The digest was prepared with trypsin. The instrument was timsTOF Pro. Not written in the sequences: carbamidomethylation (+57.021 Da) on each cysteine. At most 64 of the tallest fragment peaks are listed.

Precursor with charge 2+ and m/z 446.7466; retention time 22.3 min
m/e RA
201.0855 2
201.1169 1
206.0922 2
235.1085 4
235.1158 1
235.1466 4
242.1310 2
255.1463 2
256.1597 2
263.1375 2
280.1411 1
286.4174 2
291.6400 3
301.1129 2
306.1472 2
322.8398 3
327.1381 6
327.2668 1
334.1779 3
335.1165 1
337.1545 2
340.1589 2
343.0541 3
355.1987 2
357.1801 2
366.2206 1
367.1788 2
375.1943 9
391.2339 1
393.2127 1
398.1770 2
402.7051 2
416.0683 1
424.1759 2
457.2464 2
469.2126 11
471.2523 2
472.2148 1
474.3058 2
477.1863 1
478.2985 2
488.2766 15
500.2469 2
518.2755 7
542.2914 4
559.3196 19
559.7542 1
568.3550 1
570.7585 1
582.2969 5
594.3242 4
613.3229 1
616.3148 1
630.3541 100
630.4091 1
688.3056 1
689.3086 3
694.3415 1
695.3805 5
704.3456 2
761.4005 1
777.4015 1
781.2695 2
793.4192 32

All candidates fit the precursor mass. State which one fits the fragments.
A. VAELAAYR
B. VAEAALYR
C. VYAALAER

Select C (VYAALAER). b and y ion matches: 1 for A, 1 for B and 7 for C.

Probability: 99%
Peak labels: 375.1943 (y3+), 488.2766 (y4+), 559.3196 (y5+), 630.3541 (y6+), 793.4192 (y7+), 263.1375 (b2+), 334.1779 (b3+), 471.2523 (y4-NH3+), 542.2914 (y5-NH3+), 613.3229 (y6-NH3+), 235.1466 (a2+), 201.0855 (internal AE), 235.1085 (internal YA)